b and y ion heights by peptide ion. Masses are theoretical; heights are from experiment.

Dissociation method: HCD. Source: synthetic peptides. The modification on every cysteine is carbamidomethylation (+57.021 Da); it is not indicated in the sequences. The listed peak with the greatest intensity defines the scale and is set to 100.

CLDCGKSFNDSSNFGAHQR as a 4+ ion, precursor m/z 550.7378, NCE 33
    175.119|23 (y1)
    220.622|13 (y3 2+)
    256.140|4 (y4 2+)
    274.122|13 (b2)
    284.651|14 (y5 2+)
    303.178|21 (y2)
    358.185|21 (y6 2+)
    389.149|12 (b3)
    415.207|4 (y7 2+)
    440.236|32 (y3)
    458.723|12 (y8 2+)
    502.239|18 (y9 2+)
    511.274|19 (y4)
    532.250|8 (y14 3+)
    551.257|100 (y15 3+)
    559.752|9 (y10 2+)
    568.295|88 (y5)
    604.601|7 (y16 3+)
    616.774|8 (y11 2+)
    642.943|12 (y17 3+)
    680.638|3 (y18 3+)
    690.308|6 (y12 2+)
    715.363|27 (y6)
    733.824|11 (y13 2+)
    826.382|7 (y15 2+)
    829.406|22 (y7)
    916.438|15 (y8)
    1003.470|8 (y9)

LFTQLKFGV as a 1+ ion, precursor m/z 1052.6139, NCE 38
    261.160|100 (b2)
    362.207|31 (b3)
    450.271|27 (y4)
    490.266|21 (b4)

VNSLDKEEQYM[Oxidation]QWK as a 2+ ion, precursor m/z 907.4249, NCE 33
    147.113|36 (y1)
    214.119|79 (b2)
    301.151|100 (b3)
    333.192|70 (y2)
    461.251|32 (y3)
    529.262|16 (b5)
    608.286|39 (y4)
    700.811|23 (y10 2+)
    771.349|25 (y5)
    786.399|44 (b7)
    800.869|51 (y12 2+)
    899.408|19 (y6)
    915.442|23 (b8)
    1028.451|17 (y7)
    1043.500|27 (b9)
    1157.493|49 (y8)
    1206.564|16 (b10)
    1285.588|29 (y9)
    1400.615|32 (y10)

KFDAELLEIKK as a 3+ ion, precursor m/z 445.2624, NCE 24
    147.113|13 (y1)
    194.650|5 (y3 2+)
    259.171|6 (y4 2+)
    275.208|11 (y2)
    276.171|2 (b2)
    296.142|3 (b5 2+)
    315.713|44 (y5 2+)
    352.684|5 (b6 2+)
    372.255|33 (y6 2+)
    388.292|32 (y3)
    391.198|5 (b3)
    409.226|4 (b7 2+)
    436.776|2 (y7 2+)
    462.235|16 (b4)
    472.295|10 (y8 2+)
    473.748|2 (b8 2+)
    517.334|100 (y4)
    529.808|18 (y9 2+)
    591.277|73 (b5)
    603.342|69 (y10 2+)
    630.419|63 (y5)
    704.361|78 (b6)
    743.503|13 (y6)
    817.445|10 (b7)
    872.545|2 (y7)
    943.582|2 (y8)
    946.488|4 (b8)
    1058.609|1 (y9)
    1059.572|4 (b9)

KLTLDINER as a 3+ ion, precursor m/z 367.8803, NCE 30
    175.119|42 (y1)
    242.186|15 (b2)
    304.162|29 (y2)
    343.234|20 (b3)
    418.204|100 (y3)
    456.318|17 (b4)
    531.289|21 (y4)
    571.345|46 (b5)
    646.315|8 (y5)